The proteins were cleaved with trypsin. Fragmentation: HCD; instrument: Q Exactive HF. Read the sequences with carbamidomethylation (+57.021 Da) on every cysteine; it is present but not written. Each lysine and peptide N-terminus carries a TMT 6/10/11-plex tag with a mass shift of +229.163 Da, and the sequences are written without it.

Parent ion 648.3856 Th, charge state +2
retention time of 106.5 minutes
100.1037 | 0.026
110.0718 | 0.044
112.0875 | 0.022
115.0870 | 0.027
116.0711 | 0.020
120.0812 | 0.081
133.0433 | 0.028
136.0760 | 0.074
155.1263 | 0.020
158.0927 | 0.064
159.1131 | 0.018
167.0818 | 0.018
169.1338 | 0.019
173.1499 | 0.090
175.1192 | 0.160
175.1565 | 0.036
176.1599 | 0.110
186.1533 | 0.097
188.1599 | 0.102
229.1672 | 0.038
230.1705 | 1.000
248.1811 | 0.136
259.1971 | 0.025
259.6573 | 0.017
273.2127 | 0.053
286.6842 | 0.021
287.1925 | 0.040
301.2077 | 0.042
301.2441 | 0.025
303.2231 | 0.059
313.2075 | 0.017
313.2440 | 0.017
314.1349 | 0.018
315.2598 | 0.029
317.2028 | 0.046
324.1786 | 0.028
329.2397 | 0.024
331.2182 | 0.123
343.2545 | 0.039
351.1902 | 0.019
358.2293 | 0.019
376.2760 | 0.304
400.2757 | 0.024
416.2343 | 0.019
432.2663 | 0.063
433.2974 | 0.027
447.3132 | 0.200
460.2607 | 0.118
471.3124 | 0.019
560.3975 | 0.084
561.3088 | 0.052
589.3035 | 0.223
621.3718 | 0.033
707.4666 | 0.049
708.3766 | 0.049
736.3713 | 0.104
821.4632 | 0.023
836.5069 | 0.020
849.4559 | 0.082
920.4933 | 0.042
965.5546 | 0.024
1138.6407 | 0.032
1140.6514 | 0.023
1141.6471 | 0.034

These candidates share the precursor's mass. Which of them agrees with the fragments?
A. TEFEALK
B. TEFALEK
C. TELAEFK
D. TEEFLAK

D
Matching the b and y ions to the spectrum gives 8 for A, 6 for B, 6 for C and 12 for D.

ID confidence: confident
Peak annotations: 376.2760 y1+, 447.3132 y2+, 560.3975 y3+, 707.4666 y4+, 836.5069 y5+, 965.5546 y6+, 331.2182 b1+, 460.2607 b2+, 589.3035 b3+, 736.3713 b4+, 849.4559 b5+, 920.4933 b6+, 303.2231 a1+, 432.2663 a2+, 561.3088 a3+, 708.3766 a4+, 821.4632 a5+, 120.0812 imm. F, 230.1705 cleaved tag